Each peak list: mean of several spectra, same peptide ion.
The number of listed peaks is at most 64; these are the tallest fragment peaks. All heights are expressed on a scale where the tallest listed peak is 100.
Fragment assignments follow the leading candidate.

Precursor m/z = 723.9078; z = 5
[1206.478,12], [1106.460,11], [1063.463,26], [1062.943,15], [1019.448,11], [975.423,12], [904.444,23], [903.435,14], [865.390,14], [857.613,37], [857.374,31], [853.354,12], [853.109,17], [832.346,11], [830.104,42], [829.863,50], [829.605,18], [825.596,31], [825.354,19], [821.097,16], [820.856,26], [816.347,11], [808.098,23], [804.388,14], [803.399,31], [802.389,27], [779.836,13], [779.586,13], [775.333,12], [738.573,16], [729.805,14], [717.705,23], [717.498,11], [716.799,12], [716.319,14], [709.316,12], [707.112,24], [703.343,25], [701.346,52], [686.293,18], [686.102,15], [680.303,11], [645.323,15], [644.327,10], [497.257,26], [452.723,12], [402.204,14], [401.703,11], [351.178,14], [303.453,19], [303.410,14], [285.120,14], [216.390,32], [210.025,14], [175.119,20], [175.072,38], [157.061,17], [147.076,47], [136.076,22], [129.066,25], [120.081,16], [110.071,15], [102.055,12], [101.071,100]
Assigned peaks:
175.119  y1
497.257  y4
644.327  y5
701.346  y6
351.178  y6++
802.389  y7
401.703  y7++
903.435  y8
175.072  b2
157.061  b2-H2O
285.120  b3-H2O
147.076  a2
101.071  imm(Q)
110.071  imm(H)
120.081  imm(F)
136.076  imm(Y)
Top candidate: SSQSN(deam)YGQHGSGSSQSSGYGQHGSSSGQTTGFGQHR, uncertain; alternatively SSQSNYGQHGSGSSQSSGYGQ(deam)HGSSSGQTTGFGQHR, outside chance
The doubt is over which residue is modified.

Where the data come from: The specimen is from Escherichia coli. Which fragmentation method? HCD.